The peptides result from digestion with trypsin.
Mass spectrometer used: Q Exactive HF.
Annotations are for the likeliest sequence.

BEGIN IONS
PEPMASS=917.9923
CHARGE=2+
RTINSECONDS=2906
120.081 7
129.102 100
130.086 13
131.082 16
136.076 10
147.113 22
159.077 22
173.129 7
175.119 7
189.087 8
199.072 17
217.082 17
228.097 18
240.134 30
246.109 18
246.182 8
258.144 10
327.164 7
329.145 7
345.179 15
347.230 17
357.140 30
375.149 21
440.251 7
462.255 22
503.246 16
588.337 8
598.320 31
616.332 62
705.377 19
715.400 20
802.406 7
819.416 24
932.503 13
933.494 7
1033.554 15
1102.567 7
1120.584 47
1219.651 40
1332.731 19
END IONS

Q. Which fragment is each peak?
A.
129.102,y1-H2O
616.332,b6
1120.584,y11
1219.651,y12
598.320,b6-H2O
357.140,b4-H2O
240.134,int. EK-H2O
819.416,y8
462.255,y4
147.113,y1
159.077,b2
375.149,b4
715.400,b7
705.377,y7
1332.731,y13
228.097,b3-H2O
246.109,b3
199.072,int. SE-H2O
347.230,y3
217.082,int. SE
131.082,a2
503.246,b5
345.179,int. SEK
1033.554,y10
932.503,y9
130.086,y1-NH3
258.144,int. EK
246.182,y2
189.087,int. ST
588.337,a6
327.164,int. SEK-H2O
1102.567,y11-H2O

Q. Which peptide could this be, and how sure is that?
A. {"SASEKLVSTINSGVDTVK": "99%"}

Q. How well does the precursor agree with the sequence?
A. From the calculated m/z, 917.9915, an error of +0.9 ppm follows.

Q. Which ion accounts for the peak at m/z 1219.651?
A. At m/z 1219.651: y12, corresponding to the last 12 residues (VSTINSGVDTVK), charge 1+.